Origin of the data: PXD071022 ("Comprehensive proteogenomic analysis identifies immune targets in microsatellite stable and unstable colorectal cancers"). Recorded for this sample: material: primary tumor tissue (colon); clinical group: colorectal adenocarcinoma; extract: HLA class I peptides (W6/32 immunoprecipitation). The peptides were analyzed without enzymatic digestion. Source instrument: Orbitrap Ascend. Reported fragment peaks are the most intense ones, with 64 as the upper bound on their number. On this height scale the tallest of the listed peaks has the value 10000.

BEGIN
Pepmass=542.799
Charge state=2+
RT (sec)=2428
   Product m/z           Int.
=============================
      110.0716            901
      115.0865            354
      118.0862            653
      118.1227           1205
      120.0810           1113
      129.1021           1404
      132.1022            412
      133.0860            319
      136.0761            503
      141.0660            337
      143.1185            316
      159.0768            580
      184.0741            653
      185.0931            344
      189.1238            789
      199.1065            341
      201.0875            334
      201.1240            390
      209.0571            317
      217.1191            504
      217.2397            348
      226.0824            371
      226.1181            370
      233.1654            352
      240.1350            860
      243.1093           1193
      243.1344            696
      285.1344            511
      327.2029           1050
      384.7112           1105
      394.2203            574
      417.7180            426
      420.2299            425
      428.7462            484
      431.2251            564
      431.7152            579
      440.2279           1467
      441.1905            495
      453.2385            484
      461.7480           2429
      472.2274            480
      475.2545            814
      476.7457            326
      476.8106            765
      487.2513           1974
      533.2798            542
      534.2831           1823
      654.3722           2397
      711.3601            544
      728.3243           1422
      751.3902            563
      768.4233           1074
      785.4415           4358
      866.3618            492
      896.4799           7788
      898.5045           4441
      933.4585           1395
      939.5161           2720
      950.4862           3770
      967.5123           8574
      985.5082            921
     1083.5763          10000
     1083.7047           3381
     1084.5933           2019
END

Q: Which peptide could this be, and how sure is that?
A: KQHFINQAV (confidence 99%)

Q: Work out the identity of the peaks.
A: {"Imm-H": 110.0716, "y1": 118.0862, "Imm-F": 120.0810, "y2": 189.1238, "b2-NH3": 240.1350, "b6 2+": 384.7112, "b3": 394.2203, "y4": 431.2251, "b7-NH3 2+": 440.2279, "b8-H2O 2+": 475.2545, "prec-NH3 2+": 534.2831, "b5": 654.3722, "b6-NH3": 751.3902, "b6": 768.4233, "b7": 896.4799, "a8": 939.5161, "b8-NH3": 950.4862, "b8": 967.5123, "prec": 1084.5933}

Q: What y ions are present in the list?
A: y1, y2 and y4.